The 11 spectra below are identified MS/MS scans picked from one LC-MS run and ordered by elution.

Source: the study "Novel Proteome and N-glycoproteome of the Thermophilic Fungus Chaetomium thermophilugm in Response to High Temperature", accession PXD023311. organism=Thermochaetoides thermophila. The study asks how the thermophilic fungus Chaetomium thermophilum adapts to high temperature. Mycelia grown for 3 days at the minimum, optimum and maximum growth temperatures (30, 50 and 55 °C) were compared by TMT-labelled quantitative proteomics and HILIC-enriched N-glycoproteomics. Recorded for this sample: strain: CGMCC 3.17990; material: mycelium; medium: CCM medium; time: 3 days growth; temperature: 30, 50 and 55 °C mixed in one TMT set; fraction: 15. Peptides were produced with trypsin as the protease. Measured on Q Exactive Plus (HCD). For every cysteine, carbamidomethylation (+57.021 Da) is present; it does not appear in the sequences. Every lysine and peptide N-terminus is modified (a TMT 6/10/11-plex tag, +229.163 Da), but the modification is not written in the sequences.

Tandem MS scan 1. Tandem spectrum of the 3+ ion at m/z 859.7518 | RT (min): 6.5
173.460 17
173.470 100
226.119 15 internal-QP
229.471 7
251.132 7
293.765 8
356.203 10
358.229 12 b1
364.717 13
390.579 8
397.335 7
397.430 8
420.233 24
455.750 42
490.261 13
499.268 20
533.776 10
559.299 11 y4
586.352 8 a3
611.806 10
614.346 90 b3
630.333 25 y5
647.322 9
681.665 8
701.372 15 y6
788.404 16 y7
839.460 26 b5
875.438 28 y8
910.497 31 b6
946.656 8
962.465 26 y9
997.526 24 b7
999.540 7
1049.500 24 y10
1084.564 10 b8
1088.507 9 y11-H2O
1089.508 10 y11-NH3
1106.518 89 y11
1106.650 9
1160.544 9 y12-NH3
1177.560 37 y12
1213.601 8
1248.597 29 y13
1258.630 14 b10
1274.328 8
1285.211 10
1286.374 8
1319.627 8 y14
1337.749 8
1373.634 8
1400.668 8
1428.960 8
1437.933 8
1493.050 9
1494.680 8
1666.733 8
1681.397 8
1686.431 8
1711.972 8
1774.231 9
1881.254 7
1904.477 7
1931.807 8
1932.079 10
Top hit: QQQPQASSSSAAAGSSSSAAQQQR
Confidence in the match: 99%
Monoisotopic mass: 2576.2378 Da
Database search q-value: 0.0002
Order taken from the database: P4-Q5, Q21-R24

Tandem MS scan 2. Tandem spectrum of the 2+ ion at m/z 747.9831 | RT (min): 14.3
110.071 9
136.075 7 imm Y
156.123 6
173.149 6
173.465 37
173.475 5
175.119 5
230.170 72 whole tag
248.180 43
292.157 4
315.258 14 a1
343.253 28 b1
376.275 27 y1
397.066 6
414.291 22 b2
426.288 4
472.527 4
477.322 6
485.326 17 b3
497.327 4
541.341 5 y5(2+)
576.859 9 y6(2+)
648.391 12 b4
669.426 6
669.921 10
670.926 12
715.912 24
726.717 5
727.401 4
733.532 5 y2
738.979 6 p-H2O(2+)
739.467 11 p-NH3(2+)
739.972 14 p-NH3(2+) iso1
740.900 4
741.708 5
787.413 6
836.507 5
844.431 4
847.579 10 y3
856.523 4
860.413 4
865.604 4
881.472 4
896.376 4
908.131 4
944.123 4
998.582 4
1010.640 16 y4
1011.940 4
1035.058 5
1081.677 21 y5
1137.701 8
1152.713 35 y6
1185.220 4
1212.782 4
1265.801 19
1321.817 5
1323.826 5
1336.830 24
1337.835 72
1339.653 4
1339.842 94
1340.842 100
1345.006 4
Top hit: LAAYNKK
Confidence in the match: 99%
Monoisotopic mass: 1493.9538 Da
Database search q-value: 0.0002
Order taken from the database: none

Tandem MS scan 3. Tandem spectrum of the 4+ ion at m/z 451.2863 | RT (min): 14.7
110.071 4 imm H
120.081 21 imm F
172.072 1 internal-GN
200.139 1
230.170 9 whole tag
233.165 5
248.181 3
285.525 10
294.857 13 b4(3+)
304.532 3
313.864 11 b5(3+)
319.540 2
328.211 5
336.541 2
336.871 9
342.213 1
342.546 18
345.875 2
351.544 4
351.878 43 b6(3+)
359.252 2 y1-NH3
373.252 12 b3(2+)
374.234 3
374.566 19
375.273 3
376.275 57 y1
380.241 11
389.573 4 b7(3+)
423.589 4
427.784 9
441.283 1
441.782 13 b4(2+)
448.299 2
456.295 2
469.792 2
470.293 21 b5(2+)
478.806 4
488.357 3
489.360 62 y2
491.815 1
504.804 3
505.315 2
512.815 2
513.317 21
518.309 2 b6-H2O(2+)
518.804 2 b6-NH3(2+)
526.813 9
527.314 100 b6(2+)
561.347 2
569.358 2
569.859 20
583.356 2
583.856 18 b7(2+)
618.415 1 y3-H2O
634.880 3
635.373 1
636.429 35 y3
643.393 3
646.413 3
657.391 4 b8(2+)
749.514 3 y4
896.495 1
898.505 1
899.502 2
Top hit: KTGHGNIFIK
Confidence in the match: 99%
Monoisotopic mass: 1801.1183 Da
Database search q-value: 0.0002
Order taken from the database: K1-G3

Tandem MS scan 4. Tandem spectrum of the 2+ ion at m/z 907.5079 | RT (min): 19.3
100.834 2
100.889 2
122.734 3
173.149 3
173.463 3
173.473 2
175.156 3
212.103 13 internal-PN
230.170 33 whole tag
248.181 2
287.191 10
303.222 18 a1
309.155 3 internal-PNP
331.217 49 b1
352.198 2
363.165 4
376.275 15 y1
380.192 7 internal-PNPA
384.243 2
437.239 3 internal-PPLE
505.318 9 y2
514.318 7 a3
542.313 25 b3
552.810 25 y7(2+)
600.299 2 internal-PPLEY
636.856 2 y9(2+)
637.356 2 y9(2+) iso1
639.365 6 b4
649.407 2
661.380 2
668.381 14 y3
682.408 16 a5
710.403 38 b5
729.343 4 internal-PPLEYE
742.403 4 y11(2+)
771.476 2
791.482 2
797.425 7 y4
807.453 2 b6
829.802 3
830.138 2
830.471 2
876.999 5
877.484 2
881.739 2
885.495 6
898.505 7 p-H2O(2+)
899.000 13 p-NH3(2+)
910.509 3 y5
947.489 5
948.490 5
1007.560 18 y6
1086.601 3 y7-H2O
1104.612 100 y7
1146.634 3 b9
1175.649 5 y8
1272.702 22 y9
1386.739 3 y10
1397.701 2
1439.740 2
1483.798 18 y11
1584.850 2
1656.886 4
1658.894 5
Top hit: TPNPAPPLEYEK
Confidence in the match: 99%
Monoisotopic mass: 1813.0027 Da
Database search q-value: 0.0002
Order taken from the database: none

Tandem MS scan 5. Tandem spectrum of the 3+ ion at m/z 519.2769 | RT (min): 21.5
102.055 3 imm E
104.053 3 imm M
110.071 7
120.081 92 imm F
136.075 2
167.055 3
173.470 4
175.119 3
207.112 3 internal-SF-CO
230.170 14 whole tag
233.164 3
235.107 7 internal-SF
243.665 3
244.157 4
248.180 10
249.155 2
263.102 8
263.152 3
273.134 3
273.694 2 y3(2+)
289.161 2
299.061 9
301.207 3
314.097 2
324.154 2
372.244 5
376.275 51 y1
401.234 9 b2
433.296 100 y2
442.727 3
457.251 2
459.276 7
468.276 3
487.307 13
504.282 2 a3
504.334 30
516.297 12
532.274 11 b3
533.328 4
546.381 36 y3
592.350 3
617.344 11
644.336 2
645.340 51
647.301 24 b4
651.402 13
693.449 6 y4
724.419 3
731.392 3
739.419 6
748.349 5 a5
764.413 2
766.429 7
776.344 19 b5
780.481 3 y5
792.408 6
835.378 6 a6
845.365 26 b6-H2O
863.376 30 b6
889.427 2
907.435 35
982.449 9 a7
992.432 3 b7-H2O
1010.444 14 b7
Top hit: GNMDESFIGK
Confidence in the match: 99%
Monoisotopic mass: 1554.8118 Da
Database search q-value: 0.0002
Order taken from the database: G1-N2

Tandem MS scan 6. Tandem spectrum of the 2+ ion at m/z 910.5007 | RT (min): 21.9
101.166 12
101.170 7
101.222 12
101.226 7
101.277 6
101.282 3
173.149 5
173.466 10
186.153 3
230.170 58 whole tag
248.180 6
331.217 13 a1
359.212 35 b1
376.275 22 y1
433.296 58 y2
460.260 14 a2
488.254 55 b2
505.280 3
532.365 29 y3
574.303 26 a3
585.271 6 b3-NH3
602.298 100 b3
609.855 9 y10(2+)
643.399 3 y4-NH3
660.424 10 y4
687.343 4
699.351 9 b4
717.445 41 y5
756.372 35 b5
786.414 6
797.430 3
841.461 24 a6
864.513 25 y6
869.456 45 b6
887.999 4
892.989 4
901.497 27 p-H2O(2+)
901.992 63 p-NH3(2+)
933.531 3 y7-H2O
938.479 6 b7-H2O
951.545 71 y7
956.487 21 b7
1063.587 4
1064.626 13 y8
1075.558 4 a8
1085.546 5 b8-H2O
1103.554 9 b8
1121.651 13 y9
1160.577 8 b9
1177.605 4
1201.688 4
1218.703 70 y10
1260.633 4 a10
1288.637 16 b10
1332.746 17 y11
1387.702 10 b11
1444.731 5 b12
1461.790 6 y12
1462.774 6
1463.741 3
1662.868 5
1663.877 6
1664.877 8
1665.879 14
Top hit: EENPGISFGQVGK
Confidence in the match: 99%
Monoisotopic mass: 1818.9882 Da
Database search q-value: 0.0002
Order taken from the database: none

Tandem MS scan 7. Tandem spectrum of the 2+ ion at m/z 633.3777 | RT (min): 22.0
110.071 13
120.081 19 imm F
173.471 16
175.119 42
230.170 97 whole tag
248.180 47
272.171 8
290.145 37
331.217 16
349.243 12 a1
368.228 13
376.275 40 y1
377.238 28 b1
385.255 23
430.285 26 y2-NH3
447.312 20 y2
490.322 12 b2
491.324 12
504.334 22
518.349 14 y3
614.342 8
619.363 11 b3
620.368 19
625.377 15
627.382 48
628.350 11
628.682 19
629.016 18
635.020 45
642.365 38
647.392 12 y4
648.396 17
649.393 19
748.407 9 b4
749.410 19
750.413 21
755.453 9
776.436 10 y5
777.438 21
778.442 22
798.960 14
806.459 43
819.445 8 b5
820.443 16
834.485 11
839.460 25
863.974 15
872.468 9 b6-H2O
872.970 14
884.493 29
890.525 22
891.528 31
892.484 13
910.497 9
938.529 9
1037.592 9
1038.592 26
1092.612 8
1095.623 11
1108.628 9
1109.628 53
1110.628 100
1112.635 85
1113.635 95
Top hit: FLEEAAK
Confidence in the match: 90%
Monoisotopic mass: 1264.7433 Da
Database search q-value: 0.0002
Order taken from the database: none

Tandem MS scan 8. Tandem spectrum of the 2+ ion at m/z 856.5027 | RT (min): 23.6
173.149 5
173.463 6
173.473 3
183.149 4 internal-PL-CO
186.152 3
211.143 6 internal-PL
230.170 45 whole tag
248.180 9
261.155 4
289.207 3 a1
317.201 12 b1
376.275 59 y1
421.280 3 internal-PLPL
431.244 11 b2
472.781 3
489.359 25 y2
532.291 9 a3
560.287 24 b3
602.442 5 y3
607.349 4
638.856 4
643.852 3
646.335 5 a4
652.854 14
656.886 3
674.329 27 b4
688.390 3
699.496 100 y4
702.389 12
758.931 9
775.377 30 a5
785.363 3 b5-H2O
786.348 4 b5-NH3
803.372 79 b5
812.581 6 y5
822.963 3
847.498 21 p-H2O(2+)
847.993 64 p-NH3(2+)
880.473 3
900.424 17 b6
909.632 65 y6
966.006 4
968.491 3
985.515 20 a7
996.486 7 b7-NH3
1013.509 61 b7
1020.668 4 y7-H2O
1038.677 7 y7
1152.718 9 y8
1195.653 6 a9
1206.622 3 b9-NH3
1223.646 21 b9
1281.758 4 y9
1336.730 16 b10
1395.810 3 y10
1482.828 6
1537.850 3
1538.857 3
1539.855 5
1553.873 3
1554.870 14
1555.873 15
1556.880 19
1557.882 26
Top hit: SNENEPLPLIK
Confidence in the match: 99%
Monoisotopic mass: 1710.9922 Da
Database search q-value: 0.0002
Order taken from the database: none

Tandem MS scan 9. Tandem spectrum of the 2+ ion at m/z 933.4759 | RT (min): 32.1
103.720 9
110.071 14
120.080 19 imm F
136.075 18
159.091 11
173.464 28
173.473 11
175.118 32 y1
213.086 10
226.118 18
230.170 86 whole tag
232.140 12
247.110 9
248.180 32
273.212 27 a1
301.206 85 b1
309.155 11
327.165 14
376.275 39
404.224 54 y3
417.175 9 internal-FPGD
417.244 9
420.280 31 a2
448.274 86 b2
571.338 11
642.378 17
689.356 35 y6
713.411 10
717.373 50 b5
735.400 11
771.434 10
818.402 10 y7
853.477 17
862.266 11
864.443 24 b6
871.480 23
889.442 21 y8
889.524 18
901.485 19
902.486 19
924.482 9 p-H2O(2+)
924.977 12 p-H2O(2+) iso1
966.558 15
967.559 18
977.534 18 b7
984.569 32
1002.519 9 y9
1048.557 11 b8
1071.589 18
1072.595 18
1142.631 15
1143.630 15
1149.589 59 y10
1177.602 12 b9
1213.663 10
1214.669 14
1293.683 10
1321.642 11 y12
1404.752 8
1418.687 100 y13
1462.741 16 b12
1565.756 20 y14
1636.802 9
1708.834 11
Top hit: AFPGDFIAEGLDQTR
Confidence in the match: 90%
Monoisotopic mass: 1864.9522 Da
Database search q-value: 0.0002
Order taken from the database: G4-D5, G10-D12, Q13-T14

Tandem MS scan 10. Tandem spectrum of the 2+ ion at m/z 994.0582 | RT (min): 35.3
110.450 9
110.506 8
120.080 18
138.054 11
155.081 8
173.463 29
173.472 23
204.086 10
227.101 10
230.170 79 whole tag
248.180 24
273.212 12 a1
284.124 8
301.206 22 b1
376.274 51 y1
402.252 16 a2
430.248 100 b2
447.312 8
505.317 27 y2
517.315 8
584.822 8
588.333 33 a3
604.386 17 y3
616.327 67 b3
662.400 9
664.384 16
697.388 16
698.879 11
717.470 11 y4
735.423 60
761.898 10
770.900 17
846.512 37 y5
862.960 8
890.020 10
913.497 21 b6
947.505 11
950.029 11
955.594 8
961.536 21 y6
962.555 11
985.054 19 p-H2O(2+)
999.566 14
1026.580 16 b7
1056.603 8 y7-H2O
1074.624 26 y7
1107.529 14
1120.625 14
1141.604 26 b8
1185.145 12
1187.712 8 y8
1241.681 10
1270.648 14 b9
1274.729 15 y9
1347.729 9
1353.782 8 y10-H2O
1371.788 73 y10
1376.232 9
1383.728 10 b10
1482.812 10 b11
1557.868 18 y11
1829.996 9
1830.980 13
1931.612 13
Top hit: AEWPSLLDELVEK
Confidence in the match: 99%
Monoisotopic mass: 1986.1079 Da
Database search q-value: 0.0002
Order taken from the database: none

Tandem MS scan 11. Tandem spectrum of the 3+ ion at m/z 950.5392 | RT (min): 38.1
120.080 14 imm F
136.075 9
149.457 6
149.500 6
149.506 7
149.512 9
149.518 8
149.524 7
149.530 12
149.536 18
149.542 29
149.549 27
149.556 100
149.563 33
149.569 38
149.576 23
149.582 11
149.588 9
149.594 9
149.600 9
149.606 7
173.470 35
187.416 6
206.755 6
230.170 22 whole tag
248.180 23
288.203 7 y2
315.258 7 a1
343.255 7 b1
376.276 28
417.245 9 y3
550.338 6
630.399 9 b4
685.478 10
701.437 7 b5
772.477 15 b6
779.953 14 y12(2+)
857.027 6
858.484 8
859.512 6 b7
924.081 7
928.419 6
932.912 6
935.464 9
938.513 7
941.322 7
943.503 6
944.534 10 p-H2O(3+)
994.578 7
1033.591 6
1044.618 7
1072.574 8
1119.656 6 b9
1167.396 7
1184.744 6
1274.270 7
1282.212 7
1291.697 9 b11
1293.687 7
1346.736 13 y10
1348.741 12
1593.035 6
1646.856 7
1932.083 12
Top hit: ISSLAASFIGDLVESAGLKDELR
Confidence in the match: 90%
Monoisotopic mass: 2848.5952 Da
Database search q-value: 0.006
Order taken from the database: S2-L4, F8-I9, G10-D11, L12-V13, E14-D20, L22-R23